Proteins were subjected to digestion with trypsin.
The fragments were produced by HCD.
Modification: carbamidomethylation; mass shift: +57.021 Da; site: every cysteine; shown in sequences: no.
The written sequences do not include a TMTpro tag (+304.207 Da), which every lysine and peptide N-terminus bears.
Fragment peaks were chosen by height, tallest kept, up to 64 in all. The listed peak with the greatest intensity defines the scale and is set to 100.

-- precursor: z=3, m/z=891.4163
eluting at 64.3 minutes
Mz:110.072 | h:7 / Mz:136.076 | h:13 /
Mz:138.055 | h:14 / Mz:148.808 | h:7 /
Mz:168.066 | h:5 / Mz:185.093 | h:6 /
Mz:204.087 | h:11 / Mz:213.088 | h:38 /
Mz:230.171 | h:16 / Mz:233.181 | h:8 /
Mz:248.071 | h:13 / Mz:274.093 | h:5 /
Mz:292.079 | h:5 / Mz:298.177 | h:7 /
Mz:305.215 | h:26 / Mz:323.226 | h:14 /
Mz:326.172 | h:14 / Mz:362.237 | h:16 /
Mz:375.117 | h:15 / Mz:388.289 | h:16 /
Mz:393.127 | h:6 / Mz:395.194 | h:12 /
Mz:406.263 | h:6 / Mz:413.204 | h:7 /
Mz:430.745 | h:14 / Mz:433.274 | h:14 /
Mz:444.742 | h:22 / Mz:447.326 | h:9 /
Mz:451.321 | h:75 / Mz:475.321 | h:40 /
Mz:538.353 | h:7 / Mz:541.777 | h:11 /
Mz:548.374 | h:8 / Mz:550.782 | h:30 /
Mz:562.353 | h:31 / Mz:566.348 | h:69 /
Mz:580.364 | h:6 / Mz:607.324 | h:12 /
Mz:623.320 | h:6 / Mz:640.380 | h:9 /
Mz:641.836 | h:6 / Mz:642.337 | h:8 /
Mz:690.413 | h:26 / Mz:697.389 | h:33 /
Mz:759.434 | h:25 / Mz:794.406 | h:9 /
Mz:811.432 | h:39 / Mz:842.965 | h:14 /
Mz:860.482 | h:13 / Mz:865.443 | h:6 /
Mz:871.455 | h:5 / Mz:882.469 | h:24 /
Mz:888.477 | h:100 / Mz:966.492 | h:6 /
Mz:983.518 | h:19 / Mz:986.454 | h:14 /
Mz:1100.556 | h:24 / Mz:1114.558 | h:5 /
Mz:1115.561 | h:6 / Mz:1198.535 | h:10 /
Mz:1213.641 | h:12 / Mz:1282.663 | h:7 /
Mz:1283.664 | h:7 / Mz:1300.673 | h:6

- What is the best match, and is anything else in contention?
  GISQS(ph)EPDLSCMTANMDK
Certainty: 0.99

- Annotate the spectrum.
  internal PD-28 at 185.093, internal PD at 213.088, internal SC at 248.071, internal CM at 292.079, cleaved tag at 305.215, internal PDL at 326.172, b1 at 362.237, internal CMT-18 at 375.117, internal CMT at 393.127, internal PDLS at 413.204, a2 at 447.326, y1 at 451.321, b2 at 475.321, b3 at 562.353, y2 at 566.348, b4 at 690.413, y3 at 697.389, b5-98 at 759.434, y4-17 at 794.406, y4 at 811.432, y5-17 at 865.443, y5 at 882.469, b6-98 at 888.477, y6-17 at 966.492, y6 at 983.518, b6 at 986.454, b8-98 at 1100.556, y7 at 1114.558, y7 M+1 at 1115.561, b8 at 1198.535, b9-98 at 1213.641, b10-98 at 1300.673

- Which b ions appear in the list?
  b1, b2, b3, b4, b6 and b8.

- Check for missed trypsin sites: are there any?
  Missed cleavages: none.

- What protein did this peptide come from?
  Voltage-dependent R-type calcium channel subunit alpha-1E (Cacna1e, Q61290), residues 1047 to 1064.

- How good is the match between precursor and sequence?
  The calculated m/z comes out at 891.4136, for an error of +3.0 ppm.